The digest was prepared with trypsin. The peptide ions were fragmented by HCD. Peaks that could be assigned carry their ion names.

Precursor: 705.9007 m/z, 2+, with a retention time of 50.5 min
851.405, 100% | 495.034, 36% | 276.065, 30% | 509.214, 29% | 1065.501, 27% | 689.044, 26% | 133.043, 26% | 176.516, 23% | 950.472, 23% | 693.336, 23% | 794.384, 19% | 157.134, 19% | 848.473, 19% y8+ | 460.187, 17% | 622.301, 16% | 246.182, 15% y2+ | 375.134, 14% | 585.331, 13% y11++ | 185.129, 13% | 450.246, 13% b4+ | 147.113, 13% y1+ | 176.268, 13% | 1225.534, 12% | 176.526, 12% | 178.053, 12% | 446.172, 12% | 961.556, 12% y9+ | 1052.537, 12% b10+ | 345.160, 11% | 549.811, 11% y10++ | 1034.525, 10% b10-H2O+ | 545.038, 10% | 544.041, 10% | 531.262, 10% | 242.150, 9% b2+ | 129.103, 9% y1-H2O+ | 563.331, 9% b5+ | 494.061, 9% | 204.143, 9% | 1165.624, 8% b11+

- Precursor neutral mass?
  The expression (m/z − 1.00728) × 2 evaluates to 1409.787 Da.

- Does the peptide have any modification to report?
  No modification to report.

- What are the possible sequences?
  {"LQAHISDTSVIVK": "99%"}

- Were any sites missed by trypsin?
  None present.

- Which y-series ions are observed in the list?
  y1, y2, y8, y9, y10 and y11.

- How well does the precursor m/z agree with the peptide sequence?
  Calculated m/z: 705.9012; error: -0.7 ppm.

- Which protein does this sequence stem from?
  Keratin, type II cuticular Hb5 (KRT85, P78386), residues 267 to 279.